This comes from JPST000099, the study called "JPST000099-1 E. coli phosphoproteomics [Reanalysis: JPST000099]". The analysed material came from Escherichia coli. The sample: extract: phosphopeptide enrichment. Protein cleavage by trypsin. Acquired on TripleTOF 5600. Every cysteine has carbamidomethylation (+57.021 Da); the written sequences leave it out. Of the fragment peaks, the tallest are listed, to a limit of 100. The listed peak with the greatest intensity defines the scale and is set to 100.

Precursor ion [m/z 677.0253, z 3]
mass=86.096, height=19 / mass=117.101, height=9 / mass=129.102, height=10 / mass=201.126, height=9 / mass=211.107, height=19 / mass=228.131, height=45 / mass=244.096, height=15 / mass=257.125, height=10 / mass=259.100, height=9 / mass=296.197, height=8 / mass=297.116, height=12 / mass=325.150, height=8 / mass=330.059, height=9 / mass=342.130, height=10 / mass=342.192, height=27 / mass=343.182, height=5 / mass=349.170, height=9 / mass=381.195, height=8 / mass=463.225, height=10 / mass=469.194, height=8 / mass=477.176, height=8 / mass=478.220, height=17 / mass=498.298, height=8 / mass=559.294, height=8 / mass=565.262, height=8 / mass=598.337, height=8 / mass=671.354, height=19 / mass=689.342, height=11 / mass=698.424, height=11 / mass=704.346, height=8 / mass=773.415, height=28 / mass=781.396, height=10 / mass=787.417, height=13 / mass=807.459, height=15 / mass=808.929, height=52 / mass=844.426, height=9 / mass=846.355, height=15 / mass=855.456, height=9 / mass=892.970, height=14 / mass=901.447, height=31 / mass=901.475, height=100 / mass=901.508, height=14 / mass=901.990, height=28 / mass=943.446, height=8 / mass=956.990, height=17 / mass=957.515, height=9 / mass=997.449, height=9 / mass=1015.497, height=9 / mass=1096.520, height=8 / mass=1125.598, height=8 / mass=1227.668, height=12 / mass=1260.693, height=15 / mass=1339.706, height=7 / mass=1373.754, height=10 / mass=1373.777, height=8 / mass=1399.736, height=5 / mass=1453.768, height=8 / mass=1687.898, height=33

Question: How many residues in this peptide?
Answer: Its length is 19 residues.

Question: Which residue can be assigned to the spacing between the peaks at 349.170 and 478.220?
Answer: The two peaks differ by 129.050; this matches glutamate (E), residue mass 129.043.

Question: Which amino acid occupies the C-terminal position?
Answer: Lysine, K.

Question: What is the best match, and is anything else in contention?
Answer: VQNAAGDIVSLRDVIESDK
Chance of being right: 99%

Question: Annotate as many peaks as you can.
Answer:
- 86.096: imm. L/I
- 129.102: y1-H2O
- 201.126: int. SL
- 211.107: b2-NH3
- 228.131: b2
- 244.096: int. AGD
- 257.125: int. NAA
- 325.150: b3-NH3
- 349.170: y3
- 478.220: y4
- 671.354: precursor-NH3(3+)
- 773.415: y14(2+)
- 808.929: y15(2+)
- 892.970: y17-NH3(2+)
- 901.475: y17(2+)
- 956.990: y18-NH3(2+)
- 1260.693: y11
- 1339.706: b13
- 1373.754: y12
- 1687.898: y16

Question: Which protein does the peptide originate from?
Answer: Mannose-6-phosphate isomerase (manA, P00946), residues 48 to 66.

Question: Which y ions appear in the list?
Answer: y3, y4, y11, y12, y14, y15, y16 and y17.